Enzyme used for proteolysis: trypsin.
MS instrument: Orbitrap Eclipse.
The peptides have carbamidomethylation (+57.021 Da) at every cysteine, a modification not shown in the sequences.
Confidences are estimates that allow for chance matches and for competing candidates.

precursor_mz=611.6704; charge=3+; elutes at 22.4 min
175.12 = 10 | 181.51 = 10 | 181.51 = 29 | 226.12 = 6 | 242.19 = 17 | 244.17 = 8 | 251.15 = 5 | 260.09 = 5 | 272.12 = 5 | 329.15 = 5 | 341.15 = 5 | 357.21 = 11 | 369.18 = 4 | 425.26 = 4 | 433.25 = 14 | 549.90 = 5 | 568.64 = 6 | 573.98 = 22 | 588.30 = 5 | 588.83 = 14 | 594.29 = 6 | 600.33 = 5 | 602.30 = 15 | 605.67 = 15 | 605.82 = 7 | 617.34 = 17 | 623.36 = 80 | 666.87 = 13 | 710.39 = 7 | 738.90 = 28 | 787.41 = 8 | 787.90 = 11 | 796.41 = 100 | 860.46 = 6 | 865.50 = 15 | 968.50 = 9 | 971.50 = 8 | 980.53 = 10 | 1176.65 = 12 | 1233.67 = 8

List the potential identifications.
LKDGSVGPVDNKPTLHR (confidence 0.99)

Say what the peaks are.
y1: 175.12
y3: 425.26
y5: 623.36
y7: 865.50
y7++: 433.25
y8: 980.53
y10: 1176.65
y10++: 588.83
y11: 1233.67
y11++: 617.34
y12++: 666.87
y13++: 710.39
y14++: 738.90
y15++: 796.41
y16++: 860.46
y16+++: 573.98
b2: 242.19
b3: 357.21
b10: 968.50
b12++: 605.82
y15-H2O++: 787.41
y15-NH3++: 787.90
precursor-H2O+++: 605.67
LH internal: 251.15
DGS internal: 260.09
VDN internal: 329.15
GPVD internal: 369.18